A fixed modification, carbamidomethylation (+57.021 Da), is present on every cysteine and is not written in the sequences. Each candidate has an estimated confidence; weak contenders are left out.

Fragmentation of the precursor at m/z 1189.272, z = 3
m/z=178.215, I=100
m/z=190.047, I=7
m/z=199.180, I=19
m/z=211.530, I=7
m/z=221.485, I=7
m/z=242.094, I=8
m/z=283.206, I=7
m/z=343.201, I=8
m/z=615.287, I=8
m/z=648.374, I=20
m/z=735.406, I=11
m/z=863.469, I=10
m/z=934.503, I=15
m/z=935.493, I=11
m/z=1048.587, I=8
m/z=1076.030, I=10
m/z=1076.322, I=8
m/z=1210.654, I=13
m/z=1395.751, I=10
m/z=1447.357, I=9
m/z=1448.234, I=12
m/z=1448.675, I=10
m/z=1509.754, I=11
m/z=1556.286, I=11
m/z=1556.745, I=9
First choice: IISAASEGGANVFTVSYFK[+114.0429]NNAYLAQSPQLYK (60%)
Fragment annotation: 648.374: y5, 735.406: y6, 863.469: y7, 934.503: y8, 1210.654: y10, 199.180: a2, 343.201: int(ISAA)

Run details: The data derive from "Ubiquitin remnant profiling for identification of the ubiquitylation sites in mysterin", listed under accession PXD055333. The specimen is from Homo sapiens. Sample conditions: strain: HEK293T; material: cells; genotype: mysterin ATPase mutant (K2426A/K2775A) overexpression; extract: K-ε-GG ubiquitin remnant peptide enrichment. The sample was digested using trypsin. Instrument and fragmentation method: Orbitrap Fusion Lumos, HCD.